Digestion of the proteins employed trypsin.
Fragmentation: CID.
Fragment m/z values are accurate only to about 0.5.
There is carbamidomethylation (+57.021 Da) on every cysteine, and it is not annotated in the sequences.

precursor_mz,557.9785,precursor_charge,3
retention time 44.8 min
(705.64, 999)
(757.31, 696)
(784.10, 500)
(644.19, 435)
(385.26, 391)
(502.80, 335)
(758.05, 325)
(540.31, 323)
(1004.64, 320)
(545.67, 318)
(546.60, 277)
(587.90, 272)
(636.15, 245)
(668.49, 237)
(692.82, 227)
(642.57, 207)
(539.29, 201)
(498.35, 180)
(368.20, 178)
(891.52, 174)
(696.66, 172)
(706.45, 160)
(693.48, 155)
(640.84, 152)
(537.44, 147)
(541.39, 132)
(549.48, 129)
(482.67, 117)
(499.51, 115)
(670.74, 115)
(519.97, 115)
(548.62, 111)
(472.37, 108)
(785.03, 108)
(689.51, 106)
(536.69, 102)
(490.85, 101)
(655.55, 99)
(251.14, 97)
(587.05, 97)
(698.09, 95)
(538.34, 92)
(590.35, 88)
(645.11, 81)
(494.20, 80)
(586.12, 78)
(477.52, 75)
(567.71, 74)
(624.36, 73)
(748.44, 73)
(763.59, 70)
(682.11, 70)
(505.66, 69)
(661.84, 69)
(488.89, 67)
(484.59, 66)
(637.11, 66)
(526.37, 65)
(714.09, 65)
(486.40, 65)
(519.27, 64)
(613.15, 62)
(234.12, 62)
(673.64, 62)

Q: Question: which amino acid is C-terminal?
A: Residue: arginine (R).

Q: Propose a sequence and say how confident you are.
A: {"AGVKFADSDLIGLPIR": 0.99}

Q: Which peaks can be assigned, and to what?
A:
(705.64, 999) [?]
(757.31, 696) [?]
(784.10, 500) [?]
(644.19, 435) [b13^2]
(385.26, 391) [y3]
(502.80, 335) [b10^2]
(758.05, 325) [?]
(540.31, 323) [?]
(1004.64, 320) [b10]
(545.67, 318) [?]
(546.60, 277) [?]
(587.90, 272) [b12^2]
(636.15, 245) [?]
(668.49, 237) [y6]
(692.82, 227) [b14^2]
(642.57, 207) [?]
(539.29, 201) [?]
(498.35, 180) [y4]
(368.20, 178) [?]
(891.52, 174) [b9]
(696.66, 172) [?]
(706.45, 160) [?]
(693.48, 155) [?]
(640.84, 152) [?]
(537.44, 147) [?]
(541.39, 132) [?]
(549.48, 129) [?]
(482.67, 117) [?]
(499.51, 115) [?]
(670.74, 115) [?]
(519.97, 115) [?]
(548.62, 111) [?]
(472.37, 108) [?]
(785.03, 108) [?]
(689.51, 106) [b7]
(536.69, 102) [?]
(490.85, 101) [?]
(655.55, 99) [?]
(251.14, 97) [?]
(587.05, 97) [?]
(698.09, 95) [?]
(538.34, 92) [?]
(590.35, 88) [?]
(645.11, 81) [?]
(494.20, 80) [?]
(586.12, 78) [?]
(477.52, 75) [?]
(567.71, 74) [?]
(624.36, 73) [?]
(748.44, 73) [?]
(763.59, 70) [?]
(682.11, 70) [?]
(505.66, 69) [?]
(661.84, 69) [?]
(488.89, 67) [?]
(484.59, 66) [?]
(637.11, 66) [?]
(526.37, 65) [?]
(714.09, 65) [y13-H2O^2]
(486.40, 65) [?]
(519.27, 64) [?]
(613.15, 62) [?]
(234.12, 62) [?]
(673.64, 62) [?]

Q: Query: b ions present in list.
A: b7, b9, b10, b12, b13 and b14.

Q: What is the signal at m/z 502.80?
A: The m/z 502.80 peak is b10^2, meaning the first 10 residues (AGVKFADSDL), charge 2+.

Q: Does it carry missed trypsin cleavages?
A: Missed cleavages: 1; C-terminal to K4.